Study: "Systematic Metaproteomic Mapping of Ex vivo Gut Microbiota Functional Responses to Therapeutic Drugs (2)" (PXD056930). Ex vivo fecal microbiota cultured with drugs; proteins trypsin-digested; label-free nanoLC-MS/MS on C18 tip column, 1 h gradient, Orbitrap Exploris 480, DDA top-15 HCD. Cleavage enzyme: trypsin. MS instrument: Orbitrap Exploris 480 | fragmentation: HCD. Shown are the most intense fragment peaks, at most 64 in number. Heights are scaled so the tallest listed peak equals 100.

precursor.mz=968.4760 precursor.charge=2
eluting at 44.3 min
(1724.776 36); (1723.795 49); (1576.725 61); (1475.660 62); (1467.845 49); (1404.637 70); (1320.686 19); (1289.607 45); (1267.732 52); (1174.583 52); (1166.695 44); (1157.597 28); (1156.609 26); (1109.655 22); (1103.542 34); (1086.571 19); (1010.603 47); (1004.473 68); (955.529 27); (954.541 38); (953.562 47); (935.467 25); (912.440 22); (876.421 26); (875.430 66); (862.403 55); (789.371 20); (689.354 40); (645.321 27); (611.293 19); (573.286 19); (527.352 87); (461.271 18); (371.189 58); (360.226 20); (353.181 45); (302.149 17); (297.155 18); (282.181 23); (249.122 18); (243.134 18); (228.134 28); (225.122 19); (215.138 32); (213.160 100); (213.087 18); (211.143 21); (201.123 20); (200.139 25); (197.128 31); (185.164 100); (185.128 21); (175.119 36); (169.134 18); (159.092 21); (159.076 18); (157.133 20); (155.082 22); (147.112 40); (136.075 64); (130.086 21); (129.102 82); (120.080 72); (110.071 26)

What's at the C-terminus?
K, that is, lysine.

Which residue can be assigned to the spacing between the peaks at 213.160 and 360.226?
The interval measures 147.066 and matches phenylalanine (F), residue mass 147.068.

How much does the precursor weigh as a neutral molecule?
A neutral mass of 1934.937 Da follows from (m/z − 1.00728) × 2.

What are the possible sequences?
IVFTADDAVEWAERGEK (very strong, 99%)

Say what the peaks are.
imm F at 120.080, y1-H2O at 129.102, y1-NH3 at 130.086, y1 at 147.112, imm W at 159.092, a2 at 185.164, b2 at 213.160, FT internal at 249.122, b3 at 360.226, b4 at 461.271, y11++ at 645.321, y6 at 689.354, y15++ at 862.403, y7 at 875.430, y8 at 1004.473, y9 at 1103.542, y10 at 1174.583, y11 at 1289.607, y12 at 1404.637, y13 at 1475.660, y14 at 1576.725, y15 at 1723.795